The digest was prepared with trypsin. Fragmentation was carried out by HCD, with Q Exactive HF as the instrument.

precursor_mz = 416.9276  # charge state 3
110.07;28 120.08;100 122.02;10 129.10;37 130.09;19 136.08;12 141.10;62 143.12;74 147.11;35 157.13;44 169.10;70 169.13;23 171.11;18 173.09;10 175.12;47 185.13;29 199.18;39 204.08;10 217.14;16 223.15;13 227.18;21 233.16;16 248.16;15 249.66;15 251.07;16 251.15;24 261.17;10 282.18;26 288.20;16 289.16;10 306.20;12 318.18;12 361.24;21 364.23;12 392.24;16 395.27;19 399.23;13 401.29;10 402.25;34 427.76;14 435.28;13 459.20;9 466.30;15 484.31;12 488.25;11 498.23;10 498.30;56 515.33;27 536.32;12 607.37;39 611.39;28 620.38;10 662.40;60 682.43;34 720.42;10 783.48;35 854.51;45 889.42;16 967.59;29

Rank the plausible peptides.
PALLATALHITK
Reliability: secure
Next best: nothing close

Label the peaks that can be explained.
169.10 b2; 141.10 a2; 498.30 y4; 854.51 y8; 157.13 int(AL-CO); 199.18 int(LL-CO); 129.10 y1-H2O; 147.11 y1; 783.48 y7; 682.43 y6; 185.13 int(AL); 967.59 y9; 611.39 y5; 110.07 H immonium; 282.18 b3; 251.15 int(LH); 227.18 int(LL); 361.24 y3; 130.09 y1-NH3; 395.27 b4; 392.24 y7++; 466.30 b5; 248.16 y2; 249.66 y4++; 427.76 y8++; 223.15 int(LH-CO); 484.31 y9++; 306.20 y5++; 364.23 int(LHI); 173.09 int(AT); 620.38 b7-H2O

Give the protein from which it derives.
phosphatidate phosphatase (F2P81_023966, A0A6A4RLH5), residues 1361 to 1372; it is shared, with other genes numbering 2.

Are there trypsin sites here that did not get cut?
Zero missed sites.

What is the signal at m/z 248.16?
m/z: 248.16 | Ion: y2 | Description: the last 2 residues (TK), charge 1+